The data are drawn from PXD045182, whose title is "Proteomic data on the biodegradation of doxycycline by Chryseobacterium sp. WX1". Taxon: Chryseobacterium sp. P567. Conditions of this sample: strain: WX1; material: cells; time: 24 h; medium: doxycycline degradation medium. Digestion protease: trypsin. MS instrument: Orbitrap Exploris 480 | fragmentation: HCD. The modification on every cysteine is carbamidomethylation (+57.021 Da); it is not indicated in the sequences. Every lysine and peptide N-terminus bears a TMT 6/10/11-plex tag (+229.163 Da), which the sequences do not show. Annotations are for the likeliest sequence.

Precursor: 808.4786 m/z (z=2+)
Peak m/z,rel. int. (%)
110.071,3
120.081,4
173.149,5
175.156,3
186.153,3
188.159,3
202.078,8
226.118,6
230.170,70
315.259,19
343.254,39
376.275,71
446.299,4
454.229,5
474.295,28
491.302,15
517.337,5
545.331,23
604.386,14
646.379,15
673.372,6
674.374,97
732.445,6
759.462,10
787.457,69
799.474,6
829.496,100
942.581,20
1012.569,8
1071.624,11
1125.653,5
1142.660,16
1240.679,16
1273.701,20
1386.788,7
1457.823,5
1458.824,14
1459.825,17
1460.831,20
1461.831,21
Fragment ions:
376.275	y1
491.302	y2
604.386	y3
732.445	y4
829.496	y5
942.581	y6
1071.624	y7
1142.660	y8
1273.701	y9
343.254	b1
474.295	b2
545.331	b3
674.374	b4
787.457	b5
1012.569	b7
1125.653	b8
1240.679	b9
315.259	a1
446.299	a2
517.337	a3
646.379	a4
759.462	a5
799.474	precursor-18(2+)
226.118	internal PQ
454.229	internal PQLD
230.170	cleaved tag
Possible sequences: {"LMAELPQLDK": "99%"}
Formula: C67[13C]8H128N14[15N]2O20S
Cleavages seen: 9 of 9
Stretches of unproven order: none